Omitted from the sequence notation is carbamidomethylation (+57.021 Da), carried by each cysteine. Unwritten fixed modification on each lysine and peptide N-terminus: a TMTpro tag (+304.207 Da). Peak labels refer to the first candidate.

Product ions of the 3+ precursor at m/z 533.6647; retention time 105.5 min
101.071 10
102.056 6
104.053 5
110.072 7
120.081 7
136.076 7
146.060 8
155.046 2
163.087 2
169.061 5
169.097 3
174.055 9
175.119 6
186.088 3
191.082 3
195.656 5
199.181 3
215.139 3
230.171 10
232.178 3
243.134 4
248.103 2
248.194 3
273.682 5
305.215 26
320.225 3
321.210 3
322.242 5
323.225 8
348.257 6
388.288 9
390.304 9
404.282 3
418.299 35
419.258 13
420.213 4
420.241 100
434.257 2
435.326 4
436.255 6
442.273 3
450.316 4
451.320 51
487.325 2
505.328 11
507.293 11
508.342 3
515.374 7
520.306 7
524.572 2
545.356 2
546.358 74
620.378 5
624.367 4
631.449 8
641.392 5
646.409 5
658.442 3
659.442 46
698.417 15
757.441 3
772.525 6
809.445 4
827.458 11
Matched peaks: 451.320: y1 +K, 641.392: y2 +W(+3.99), 698.417: y3 +G, 827.458: y4 +E, 418.299: b1 +I, 546.358: b2 +Q, 659.442: b3 +I, 772.525: b4 +L, 624.367: y2-NH3, 809.445: y4-H2O, 390.304: a1, 631.449: a3, 215.139: LE-CO internal, 243.134: LE internal, 248.103: GW(+3.99) internal, 101.071: imm(Q), 102.056: imm(E), 305.215: cleaved tag
Rank 1: IQILEGW(+3.99)K
Est. probability: 0.90
Alternatives: -
Elemental formula: C62[13C]14H125N13[15N]4O19 | Theoretical neutral mass: 1597.9689 Da | Precursor error: +2.1 ppm | Share of listed intensity explained: 49% | Bond coverage: 7 of 7 | Protein: NAD(P)H dehydrogenase [quinone] 1 (NQO1, P15559) | Protein positions: 202-209

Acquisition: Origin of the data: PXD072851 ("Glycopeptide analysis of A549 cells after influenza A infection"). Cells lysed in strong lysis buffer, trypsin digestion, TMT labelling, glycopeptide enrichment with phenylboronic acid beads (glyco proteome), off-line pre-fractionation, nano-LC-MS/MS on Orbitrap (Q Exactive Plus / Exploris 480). Experimental condition: organism: Homo sapiens; influenza A virus; strain: A549; material: cells; fraction: F13. Enzyme: trypsin. Fragmentation type: HCD.